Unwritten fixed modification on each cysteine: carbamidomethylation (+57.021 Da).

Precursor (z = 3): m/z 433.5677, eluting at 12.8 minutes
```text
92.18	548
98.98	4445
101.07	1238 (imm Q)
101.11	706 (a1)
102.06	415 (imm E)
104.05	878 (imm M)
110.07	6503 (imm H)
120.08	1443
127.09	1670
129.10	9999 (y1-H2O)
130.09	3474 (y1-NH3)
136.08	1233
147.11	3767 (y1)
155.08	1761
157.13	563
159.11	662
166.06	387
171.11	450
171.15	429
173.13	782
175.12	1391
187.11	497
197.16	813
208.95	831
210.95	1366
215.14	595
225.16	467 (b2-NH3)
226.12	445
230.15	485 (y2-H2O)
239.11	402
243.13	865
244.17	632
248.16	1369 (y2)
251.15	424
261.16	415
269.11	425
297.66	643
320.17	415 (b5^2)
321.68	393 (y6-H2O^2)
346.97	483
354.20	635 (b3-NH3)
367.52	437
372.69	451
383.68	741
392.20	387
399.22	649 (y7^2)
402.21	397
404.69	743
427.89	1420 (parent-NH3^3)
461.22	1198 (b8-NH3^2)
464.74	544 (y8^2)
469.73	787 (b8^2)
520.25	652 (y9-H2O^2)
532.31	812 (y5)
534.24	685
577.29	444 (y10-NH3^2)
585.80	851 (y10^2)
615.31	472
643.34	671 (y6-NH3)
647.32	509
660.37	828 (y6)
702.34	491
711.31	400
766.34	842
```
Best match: KLEMHQGNLTK
Assignment confidence: 0.99
PTMs: none
Bond coverage: 8 of 10
Order taken from the database: L2-E3, G7-N8

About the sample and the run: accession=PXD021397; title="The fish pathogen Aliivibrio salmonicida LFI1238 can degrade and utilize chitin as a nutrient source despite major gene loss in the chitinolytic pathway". The material is from Aliivibrio salmonicida LFI1238. Experimental condition: strain: LFI1238; medium: minimal medium with 1% beta-chitin as sole carbon source; time: mid-exponential phase. The proteins had been digested by trypsin. MS/MS on Q Exactive, fragmentation by HCD.